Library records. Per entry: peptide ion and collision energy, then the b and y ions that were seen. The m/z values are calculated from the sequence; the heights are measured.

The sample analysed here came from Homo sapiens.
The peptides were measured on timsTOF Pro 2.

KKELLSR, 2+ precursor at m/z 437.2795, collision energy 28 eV
257.197[378] "b2"
262.151[549] "y2"
375.235[504] "y3"
488.319[207] "y4"
499.324[216] "b4"
617.362[999] "y5"
745.457[810] "y6"

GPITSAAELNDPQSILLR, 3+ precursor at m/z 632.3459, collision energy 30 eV
288.203[458] "y2"
401.287[394] "y3"
413.761[999] "y7++"
456.245[101] "b5"
471.274[403] "y8++"
514.371[724] "y4"
527.282[110] "b6"
528.296[92] "y9++"
584.838[330] "y10++"
598.320[229] "b7"
601.403[403] "y5"
727.362[229] "b8"
729.462[431] "y6"
826.515[486] "y7"
840.446[422] "b9"
941.541[110] "y8"
954.489[238] "b10"
1055.584[101] "y9"
1069.516[431] "b11"

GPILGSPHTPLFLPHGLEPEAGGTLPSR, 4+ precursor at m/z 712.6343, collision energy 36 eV
268.166[819] "b3"
359.204[999] "y3"
687.378[180] "y7"
758.416[770] "y8"
759.389[753] "y15++"
984.511[360] "y10"
1113.553[328] "y11"
1138.097[753] "b23++"
1330.752[180] "b13"

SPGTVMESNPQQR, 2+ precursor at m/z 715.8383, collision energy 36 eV
303.178[999] "y2"
343.161[631] "b4"
528.289[344] "y4"
642.332[82] "y5"
729.364[106] "y6"
858.406[172] "y7"
989.447[98] "y8"

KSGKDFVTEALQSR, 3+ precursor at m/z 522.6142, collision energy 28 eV
252.150[224] "y4++"
262.151[598] "y2"
390.210[654] "y3"
401.251[308] "b4"
402.714[280] "y7++"
432.235[93] "b8++"
503.294[495] "y4"
516.278[345] "b5"
532.275[467] "b10++"
574.331[999] "y5"
583.296[364] "y10++"
647.344[373] "y11++"
663.346[103] "b6"
703.373[560] "y6"
719.370[635] "y13++"
762.414[196] "b7"
804.421[635] "y7"
863.462[448] "b8"
903.489[93] "y8"
1050.558[625] "y9"

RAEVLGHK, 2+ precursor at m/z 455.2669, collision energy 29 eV
284.172[383] "y2"
341.193[112] "y3"
454.277[131] "y4"
456.257[541] "b4"
553.346[215] "y5"
569.341[364] "b5"
626.362[999] "b6"
753.425[103] "y7"
763.421[523] "b7"

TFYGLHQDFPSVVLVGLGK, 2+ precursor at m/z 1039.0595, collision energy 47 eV
317.218[326] "y3"
374.240[999] "y4"
412.187[383] "b3"
469.208[524] "b4"
473.308[432] "y5"
582.292[425] "b5"
586.392[326] "y6"
685.461[468] "y7"
719.351[283] "b6"
847.410[411] "b7"
871.561[517] "y9"
962.437[163] "b8"
968.614[78] "y10"
1109.505[71] "b9"
1115.682[631] "y11"
1230.709[220] "y12"
1358.768[333] "y13"
1392.658[390] "b12"
1491.727[354] "b13"
1604.811[71] "b14"
1665.932[220] "y16"

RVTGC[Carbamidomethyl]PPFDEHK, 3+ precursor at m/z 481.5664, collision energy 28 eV
284.172[152] "y2"
357.224[246] "b3"
386.685[191] "y6++"
413.214[39] "y3"
414.246[237] "b4"
435.211[302] "y7++"
458.229[78] "b8++"
528.241[126] "y4"
574.277[999] "b5"
675.310[191] "y5"
772.362[295] "y6"
869.415[133] "y7"
1030.478[126] "b9"

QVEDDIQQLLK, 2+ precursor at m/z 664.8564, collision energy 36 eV
357.177[184] "b3"
373.281[330] "y3"
501.340[638] "y4"
587.231[77] "b5"
629.398[999] "y5"
700.315[230] "b6"
742.482[446] "y6"
857.509[85] "y7"
972.536[169] "y8"
1101.579[538] "y9"
1200.647[384] "y10"